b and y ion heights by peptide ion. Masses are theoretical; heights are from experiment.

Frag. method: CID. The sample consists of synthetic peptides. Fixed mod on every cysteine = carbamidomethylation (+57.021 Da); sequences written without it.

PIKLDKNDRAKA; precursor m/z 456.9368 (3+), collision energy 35
211.144	90 <b2>
218.150	20 <y2>
226.665	10 <b4++>
337.683	20 <y6++>
339.239	50 <b3>
348.226	70 <b6++>
401.730	330 <y7++>
405.248	20 <b7++>
445.288	210 <y4>
515.786	210 <y9++>
540.812	30 <b9++>
560.315	60 <y5>
567.350	140 <b5>
576.330	220 <b10++>
579.833	999 <y10++>
636.375	200 <y11++>
640.378	210 <b11++>
674.358	50 <y6>
695.445	20 <b6>
802.453	10 <y7>

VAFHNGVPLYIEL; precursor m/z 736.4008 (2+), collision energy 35
261.145	60 <y2>
318.181	20 <b3>
374.229	140 <y3>
468.259	10 <b9++>
537.292	90 <y4>
549.790	240 <b10++>
569.283	20 <b5>
577.814	170 <y10++>
606.332	380 <b11++>
626.305	50 <b6>
650.376	20 <y5>
651.348	60 <y11++>
670.854	999 <b12++>
686.867	200 <y12++>
725.373	749 <b7>
747.429	739 <y6>
822.426	20 <b8>
846.497	20 <y7>
935.510	180 <b9>
1017.562	20 <y9>
1098.573	290 <b10>
1154.620	130 <y10>
1211.657	450 <b11>

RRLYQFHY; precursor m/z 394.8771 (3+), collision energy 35
182.081	190 <y1>
319.140	30 <y2>
359.211	70 <b5++>
379.169	60 <y5++>
432.746	360 <b6++>
466.208	20 <y3>
501.275	999 <b7++>

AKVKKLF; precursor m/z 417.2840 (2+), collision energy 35
166.086	210 <y1>
200.139	300 <b2>
214.155	20 <b4++>
278.202	20 <b5++>
279.170	110 <y2>
299.208	150 <b3>
317.718	30 <y5++>
334.745	360 <b6++>
381.765	260 <y6++>
407.265	210 <y3>
427.303	60 <b4>
535.360	310 <y4>
555.398	140 <b5>
634.429	999 <y5>
668.482	300 <b6>

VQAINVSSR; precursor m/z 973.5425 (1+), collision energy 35
299.171	791 <b3>
349.183	222 <y3>
412.255	194 <b4>
448.251	389 <y4>
526.298	472 <b5>
562.294	458 <y5>
625.367	999 <b6>
675.378	375 <y6>
712.399	305 <b7>
746.416	652 <y7>
799.431	139 <b8>
874.474	97 <y8>

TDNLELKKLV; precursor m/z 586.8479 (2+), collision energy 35
217.082	70 <b2>
231.170	110 <y2>
331.125	110 <b3>
359.265	160 <y3>
421.789	20 <y7++>
444.209	110 <b4>
471.766	100 <b8++>
478.811	949 <y8++>
487.360	140 <y4>
528.308	999 <b9++>
536.324	60 <y9++>
573.251	110 <b5>
600.444	160 <y5>
686.336	80 <b6>
729.487	230 <y6>
814.430	50 <b7>
842.571	80 <y7>
942.525	250 <b8>
956.614	50 <y8>
1055.609	20 <b9>

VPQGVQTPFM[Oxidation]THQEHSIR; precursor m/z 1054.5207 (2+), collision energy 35
375.235	105 <y3>
382.208	105 <b4>
481.277	105 <b5>
512.294	315 <y4>
609.336	158 <b6>
641.337	158 <y5>
710.383	210 <b7>
750.357	53 <y12++>
769.395	263 <y6>
798.877	53 <b14++>
814.386	53 <y13++>
863.920	53 <y14++>
892.431	473 <y15++>
906.454	263 <y7>
956.460	105 <y16++>
1004.987	526 <y17++>
1007.502	263 <y8>
1154.537	105 <y9>
1339.646	105 <b12>
1398.658	999 <y11>
1467.705	53 <b13>
1499.706	473 <y12>
1596.748	105 <b14>
1627.765	263 <y13>
1733.806	53 <b15>
1783.854	105 <y15>
1933.922	105 <b17>

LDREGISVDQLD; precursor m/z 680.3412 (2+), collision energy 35
229.118	10 <b2>
247.129	70 <y2>
342.687	40 <b6++>
375.187	70 <y3>
385.219	80 <b3>
386.203	20 <b7++>
435.738	10 <b8++>
490.214	240 <y4>
493.251	50 <b9++>
514.262	100 <b4>
557.280	500 <b10++>
566.286	70 <y10++>
571.283	190 <b5>
589.283	90 <y5>
613.822	999 <b11++>
623.799	60 <y11++>
684.367	60 <b6>
771.400	130 <b7>
789.399	20 <y7>
846.420	50 <y8>
870.468	719 <b8>
975.463	70 <y9>
985.495	270 <b9>
1113.553	500 <b10>
1131.564	30 <y10>

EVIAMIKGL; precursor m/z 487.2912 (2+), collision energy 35
189.123	105 <y2>
229.118	210 <b2>
317.218	736 <y3>
342.202	105 <b3>
373.236	368 <y7++>
393.233	53 <b7++>
413.239	131 <b4>
421.744	526 <b8++>
422.770	105 <y8++>
430.302	999 <y4>
544.280	79 <b5>
561.343	552 <y5>
632.380	605 <y6>
657.364	105 <b6>
745.464	421 <y7>
785.459	79 <b7>
842.480	289 <b8>

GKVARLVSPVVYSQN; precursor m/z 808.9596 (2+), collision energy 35
261.119	30 <y2>
348.151	90 <y3>
356.229	20 <b4>
504.322	30 <b10++>
511.215	220 <y4>
512.330	80 <b5>
553.856	90 <b11++>
610.283	120 <y5>
625.414	70 <b6>
631.349	20 <y11++>
635.388	270 <b12++>
678.904	150 <b13++>
709.352	20 <y6>
716.401	40 <y13++>
724.483	909 <b7>
742.933	809 <b14++>
780.449	30 <y14++>
811.515	20 <b8>
893.436	470 <y8>
908.568	20 <b9>
992.505	30 <y9>
1007.636	360 <b10>
1105.589	20 <y10>
1106.704	999 <b11>
1261.690	20 <y11>
1269.768	410 <b12>
1332.727	40 <y12>
1356.800	90 <b13>
1431.795	20 <y13>

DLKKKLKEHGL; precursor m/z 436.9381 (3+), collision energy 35
189.123	138 <y2>
229.118	34 <b2>
307.205	69 <b5++>
326.182	34 <y3>
348.706	69 <y6++>
363.747	34 <b6++>
412.753	103 <y7++>
427.795	69 <b7++>
455.225	34 <y4>
476.801	482 <y8++>
485.308	34 <b4>
540.848	999 <y9++>
560.846	448 <b9++>
583.320	103 <y5>
589.356	207 <b10++>
696.404	69 <y6>
824.499	34 <y7>